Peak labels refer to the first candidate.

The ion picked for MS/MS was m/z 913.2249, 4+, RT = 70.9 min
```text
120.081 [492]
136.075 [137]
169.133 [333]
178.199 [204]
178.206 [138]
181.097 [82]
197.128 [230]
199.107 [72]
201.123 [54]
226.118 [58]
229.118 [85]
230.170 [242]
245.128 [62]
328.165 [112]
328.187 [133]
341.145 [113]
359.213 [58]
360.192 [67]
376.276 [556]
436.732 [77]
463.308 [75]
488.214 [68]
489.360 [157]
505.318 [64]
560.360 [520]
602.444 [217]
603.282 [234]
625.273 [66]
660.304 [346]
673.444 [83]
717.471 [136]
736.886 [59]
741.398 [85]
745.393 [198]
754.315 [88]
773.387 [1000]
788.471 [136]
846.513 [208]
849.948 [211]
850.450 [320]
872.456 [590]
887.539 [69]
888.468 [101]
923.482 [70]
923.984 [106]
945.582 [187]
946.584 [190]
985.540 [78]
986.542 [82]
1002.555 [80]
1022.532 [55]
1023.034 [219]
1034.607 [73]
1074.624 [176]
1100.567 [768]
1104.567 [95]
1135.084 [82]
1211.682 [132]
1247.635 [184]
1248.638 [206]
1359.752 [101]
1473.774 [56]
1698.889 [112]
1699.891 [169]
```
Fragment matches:
  120.081 immonium F
  136.075 immonium Y
  169.133 PV-CO internal
  181.097 PT-H2O internal
  197.128 PV internal
  199.107 PT internal
  201.123 LD-CO internal
  226.118 PQ internal
  229.118 LD internal
  230.170 tag ion
  245.128 FP internal
  328.187 VLD internal
  341.145 PQD internal
  359.213 b1
  360.192 PVY internal
  376.276 y1
  488.214 FPQD internal
  489.360 y2
  602.444 y3
  603.282 b3
  625.273 PQDFH internal
  660.304 b4
  717.471 y4
  745.393 a5
  754.315 PQDFHE internal
  773.387 b5
  846.513 y5
  849.948 y12++
  850.450 y12++ M+1
  872.456 b6
  923.482 y13++
  923.984 y13++ M+1
  945.582 y6
  946.584 y6 M+1
  985.540 b7
  986.542 b7 M+1
  1022.532 y15++
  1074.624 y7
  1100.567 b8
  1211.682 y8
  1247.635 b9
  1248.638 b9 M+1
  1473.774 y10
  1698.889 y12
  1699.891 y12 M+1
Interpretation: (tmt)-EEDGIVLDFPVYPTFPQDFHEVEDLIK(tmt), high, 99%
PTMs: a TMT 6/10/11-plex tag on the N-terminus and a TMT 6/10/11-plex tag on K27; Molecular formula: C165[13C]8H255N33[15N]2O51; Calculated mass: 3648.8645 Da; Error: +1.6 ppm; Backbone bonds with an ion: 20 of 26; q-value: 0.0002; Protein match: Phenazine biosynthesis-like domain-containing protein 2 (Pbld2, Q9CXN7); Position in protein: 115-141; Organism: Mus musculus

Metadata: The sample under study is from Mus musculus. Conditions of this sample: run type: fraction series; material: liver; genotype: Hlcs floxed; time: 24 h fasted; tmt mix: eGFP-injected control and iCre-injected Hlcs liver knockout; fraction: 1. Proteolysis: trypsin. MS/MS on Orbitrap Fusion Lumos, fragmentation by HCD.